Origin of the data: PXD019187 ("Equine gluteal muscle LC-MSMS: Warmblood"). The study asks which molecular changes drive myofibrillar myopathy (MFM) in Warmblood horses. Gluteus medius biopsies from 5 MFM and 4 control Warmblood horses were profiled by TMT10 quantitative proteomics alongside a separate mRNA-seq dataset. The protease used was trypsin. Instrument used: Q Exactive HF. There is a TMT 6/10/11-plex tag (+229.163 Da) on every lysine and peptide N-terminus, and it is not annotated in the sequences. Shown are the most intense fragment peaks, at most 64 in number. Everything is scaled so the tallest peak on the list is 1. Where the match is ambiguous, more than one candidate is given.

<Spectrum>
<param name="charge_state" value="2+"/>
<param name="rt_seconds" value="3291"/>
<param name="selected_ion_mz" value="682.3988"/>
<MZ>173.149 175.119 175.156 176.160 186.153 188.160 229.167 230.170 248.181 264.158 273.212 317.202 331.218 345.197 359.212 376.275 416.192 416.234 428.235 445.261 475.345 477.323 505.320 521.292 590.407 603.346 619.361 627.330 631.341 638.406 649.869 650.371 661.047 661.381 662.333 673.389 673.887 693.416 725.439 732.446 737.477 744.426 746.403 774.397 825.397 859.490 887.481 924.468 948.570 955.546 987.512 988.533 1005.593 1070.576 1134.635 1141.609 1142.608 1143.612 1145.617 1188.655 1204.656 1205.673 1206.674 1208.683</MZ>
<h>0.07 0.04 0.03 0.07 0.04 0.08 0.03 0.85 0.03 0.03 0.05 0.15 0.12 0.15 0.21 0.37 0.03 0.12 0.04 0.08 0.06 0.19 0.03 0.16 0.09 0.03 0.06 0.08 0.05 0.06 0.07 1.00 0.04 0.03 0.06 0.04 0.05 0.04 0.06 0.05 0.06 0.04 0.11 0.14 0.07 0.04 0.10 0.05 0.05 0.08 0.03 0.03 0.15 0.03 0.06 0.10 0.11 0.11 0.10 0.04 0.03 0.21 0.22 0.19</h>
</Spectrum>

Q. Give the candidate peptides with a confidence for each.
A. EGPNFITK [99%]

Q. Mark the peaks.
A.
230.170,whole tag
376.275,y1
359.212,b1
477.323,y2
1005.593,y7
774.397,b5
331.218,a1
416.234,b2
746.403,a5
887.481,b6
590.407,y3
627.330,b4
737.477,y4
948.570,y6
673.887,precursor-17^2+
859.490,a6
988.533,b7
416.192,internal GPNF

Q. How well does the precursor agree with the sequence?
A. The calculated m/z comes out at 682.4029, for an error of -6.0 ppm.